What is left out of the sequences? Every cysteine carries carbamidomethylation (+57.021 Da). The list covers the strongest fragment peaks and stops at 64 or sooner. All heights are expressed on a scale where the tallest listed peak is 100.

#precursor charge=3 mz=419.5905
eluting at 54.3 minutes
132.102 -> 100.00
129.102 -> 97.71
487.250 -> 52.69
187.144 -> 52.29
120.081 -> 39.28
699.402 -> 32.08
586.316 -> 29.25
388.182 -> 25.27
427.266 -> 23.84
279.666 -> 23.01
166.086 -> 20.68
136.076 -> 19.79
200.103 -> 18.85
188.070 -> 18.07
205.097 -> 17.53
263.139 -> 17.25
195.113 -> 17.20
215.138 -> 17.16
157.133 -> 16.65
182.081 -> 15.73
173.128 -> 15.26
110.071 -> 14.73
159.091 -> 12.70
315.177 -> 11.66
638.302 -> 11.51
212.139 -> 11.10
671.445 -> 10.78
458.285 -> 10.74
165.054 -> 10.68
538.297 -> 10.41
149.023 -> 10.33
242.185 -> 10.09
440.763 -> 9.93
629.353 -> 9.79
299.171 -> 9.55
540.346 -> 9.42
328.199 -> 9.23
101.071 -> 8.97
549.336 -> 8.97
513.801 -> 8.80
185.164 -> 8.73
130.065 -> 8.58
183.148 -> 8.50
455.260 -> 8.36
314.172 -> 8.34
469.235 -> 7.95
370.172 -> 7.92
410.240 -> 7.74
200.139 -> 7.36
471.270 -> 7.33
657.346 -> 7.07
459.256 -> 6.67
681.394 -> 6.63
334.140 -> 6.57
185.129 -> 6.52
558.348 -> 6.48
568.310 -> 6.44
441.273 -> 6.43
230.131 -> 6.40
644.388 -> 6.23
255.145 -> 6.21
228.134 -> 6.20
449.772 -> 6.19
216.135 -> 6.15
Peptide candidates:
* GSKDVVIKAQVL | 0.99
Modified residues: none
Error: -0.3 ppm
Matched intensity: 35%
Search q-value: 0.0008
Residues the ladder does not order: G1-D4, K8-A9
Identified fragments:
  101.071 Imm-Q
  132.102 y1
  255.145 b3-H2O
  299.171 internal AQV
  314.172 internal DVV
  328.199 internal KAQ
  370.172 b4-H2O
  388.182 b4
  427.266 internal KAQV
  440.763 b9-H2O^2+
  449.772 b9^2+
  459.256 a5
  487.250 b5
  513.801 b10^2+
  568.310 b6-H2O
  586.316 b6
  671.445 y6
  681.394 b7-H2O
  699.402 b7

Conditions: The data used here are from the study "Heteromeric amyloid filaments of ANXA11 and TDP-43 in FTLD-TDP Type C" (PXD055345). Sampled organism(s): Homo sapiens. Sample details: material: prefrontal cortex, sarkosyl-insoluble filament extract; clinical group: FTLD-TDP type C; extract: sarkosyl-insoluble, chymotrypsin digest; fraction: 3. The protease here was chymotrypsin. Instrument: Q Exactive Plus, HCD.